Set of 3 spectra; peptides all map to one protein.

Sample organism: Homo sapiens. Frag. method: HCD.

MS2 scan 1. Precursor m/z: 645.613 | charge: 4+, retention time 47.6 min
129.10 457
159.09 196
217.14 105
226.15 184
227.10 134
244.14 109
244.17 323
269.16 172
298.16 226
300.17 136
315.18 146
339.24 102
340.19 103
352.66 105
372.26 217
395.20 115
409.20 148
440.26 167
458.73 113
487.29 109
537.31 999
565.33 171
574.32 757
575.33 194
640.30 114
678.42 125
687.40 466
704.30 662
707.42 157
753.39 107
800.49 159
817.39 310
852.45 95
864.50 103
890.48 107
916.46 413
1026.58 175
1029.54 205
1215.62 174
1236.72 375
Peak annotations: 244.17 -> y2 +PK | 372.26 -> y3 +K | 487.29 -> y4 +D | 574.32 -> y5 +S | 687.40 -> y6 +L | 800.49 -> y7 +L | 1026.58 -> y9 +PE | 1236.72 -> y11 +PL | 244.14 -> b2 +SR | 704.30 -> b6 | 352.66 -> b6++ | 817.39 -> b7 +L | 409.20 -> b7++ | 916.46 -> b8 +V | 458.73 -> b8++ | 1029.54 -> b9 +L | 1215.62 -> b10 +W | 890.48 -> b15++ | 129.10 -> y1-H2O | 226.15 -> y2-H2O | 640.30 -> b6-CH4SO | 753.39 -> b7-CH4SO | 852.45 -> b8-CH4SO | 227.10 -> PE internal | 300.17 -> LW internal | 315.18 -> WK internal | 339.24 -> KPL internal | 340.19 -> LPE internal | 159.09 -> imm W
Match: SRPSM[Oxidation]ELVLWKPLPELLSDKPK
How sure: 99%

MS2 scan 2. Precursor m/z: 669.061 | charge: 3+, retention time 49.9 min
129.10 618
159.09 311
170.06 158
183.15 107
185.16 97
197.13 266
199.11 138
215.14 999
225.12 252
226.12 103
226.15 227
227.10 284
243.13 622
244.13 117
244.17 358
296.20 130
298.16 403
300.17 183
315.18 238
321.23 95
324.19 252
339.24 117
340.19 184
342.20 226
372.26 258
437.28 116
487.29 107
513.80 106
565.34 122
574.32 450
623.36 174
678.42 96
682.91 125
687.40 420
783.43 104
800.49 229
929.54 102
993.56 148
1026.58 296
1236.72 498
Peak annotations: 244.17 -> y2 +PK | 372.26 -> y3 +K | 487.29 -> y4 +D | 574.32 -> y5 +S | 687.40 -> y6 +L | 800.49 -> y7 +L | 929.54 -> y8 +E | 1026.58 -> y9 +P | 513.80 -> y9++ | 1236.72 -> y11 +PL | 682.91 -> y12++ +K | 243.13 -> b2 +EL | 342.20 -> b3 +V | 129.10 -> y1-H2O | 226.15 -> y2-H2O | 225.12 -> b2-H2O | 324.19 -> b3-H2O | 623.36 -> b5-H2O | 215.14 -> a2 | 199.11 -> PE-CO internal | 227.10 -> PE internal | 300.17 -> LW internal | 315.18 -> WK internal | 339.24 -> KPL internal | 340.19 -> LPE internal | 159.09 -> imm W
Match: ELVLWKPLPELLSDKPK
How sure: 99%

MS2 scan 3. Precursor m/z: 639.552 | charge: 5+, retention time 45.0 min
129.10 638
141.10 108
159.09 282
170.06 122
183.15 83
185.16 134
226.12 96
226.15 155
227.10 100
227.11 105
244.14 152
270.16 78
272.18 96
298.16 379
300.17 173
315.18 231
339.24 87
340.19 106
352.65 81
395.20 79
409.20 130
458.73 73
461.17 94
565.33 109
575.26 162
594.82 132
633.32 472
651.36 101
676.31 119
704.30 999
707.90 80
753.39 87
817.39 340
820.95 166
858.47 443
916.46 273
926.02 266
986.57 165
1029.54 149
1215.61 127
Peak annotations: 633.32 -> y6 | 858.47 -> y8 +PK | 986.57 -> y9 +K | 594.82 -> y11++ +SD | 651.36 -> y12++ +L | 707.90 -> y13++ +L | 820.95 -> y15++ +PE | 926.02 -> y17++ +PL | 244.14 -> b2 +SR | 575.26 -> b5 +PSM[Oxidation] | 704.30 -> b6 +E | 352.65 -> b6++ | 817.39 -> b7 +L | 409.20 -> b7++ | 916.46 -> b8 +V | 458.73 -> b8++ | 1029.54 -> b9 +L | 1215.61 -> b10 +W | 129.10 -> y1-H2O | 227.11 -> b2-NH3 | 753.39 -> b7-CH4SO | 676.31 -> a6 | 226.15 -> KP internal | 227.10 -> PE internal | 272.18 -> LW-CO internal | 300.17 -> LW internal | 315.18 -> WK internal | 339.24 -> KPL internal | 340.19 -> LPE internal | 461.17 -> PSM[Oxidation]E internal | 159.09 -> imm W
Match: SRPSM[Oxidation]ELVLWKPLPELLSDKPKPSSNTK
How sure: 99%

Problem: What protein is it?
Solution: Coiled-coil domain-containing protein 117 (CCDC117, Q8IWD4).

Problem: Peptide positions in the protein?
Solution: SRPSMELVLWKPLPELLSDKPK (202-223), SRPSMELVLWKPLPELLSDKPKPSSNTK (202-229), ELVLWKPLPELLSDKPK (207-223).

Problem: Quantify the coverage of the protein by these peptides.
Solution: The coverage comes to 28 of 279 residues, or 10%.